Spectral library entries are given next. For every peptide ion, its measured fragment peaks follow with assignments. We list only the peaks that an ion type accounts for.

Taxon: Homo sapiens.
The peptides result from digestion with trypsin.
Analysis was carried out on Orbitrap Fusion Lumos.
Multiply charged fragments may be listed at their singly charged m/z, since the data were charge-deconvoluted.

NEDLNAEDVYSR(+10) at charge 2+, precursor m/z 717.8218
#1 (185.128,499) [y1]
#2 (186.088,308) [NA internal]
#3 (216.098,2098) [a2]
#4 (226.083,842) [b2-H2O]
#5 (227.067,384) [b2-NH3]
#6 (244.093,3601) [b2]
#7 (341.111,787) [b3-H2O]
#8 (359.120,4207) [b3]
#9 (435.224,1602) [y3]
#10 (472.205,547) [b4]
#11 (534.294,1724) [y4]
#12 (649.320,2157) [y5]
#13 (778.363,3062) [y6]
#14 (849.398,6514) [y7]
#15 (946.412,454) [y8-NH3]
#16 (963.441,10000) [y8]
#17 (1076.526,4971) [y9]
#18 (1174.536,461) [y10-NH3]
#19 (1191.552,8003) [y10]
Match confidence: 99%

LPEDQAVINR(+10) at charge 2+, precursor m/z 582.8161
#1 (183.149,330) [a2]
#2 (185.127,615) [y1]
#3 (211.144,352) [b2]
#4 (299.171,222) [y2]
#5 (342.130,362) [PED internal]
#6 (412.255,434) [y3]
#7 (455.214,273) [b4]
#8 (470.190,169) [PEDQ internal]
#9 (511.323,555) [y4]
#10 (517.269,442) [y9-H2O²⁺]
#11 (710.420,826) [y6]
#12 (825.446,2060) [y7]
#13 (954.488,2859) [y8]
#14 (1034.516,503) [y9-NH3]
#15 (1051.542,10000) [y9]
#16 (1164.628,9657) [p]
Match confidence: 99%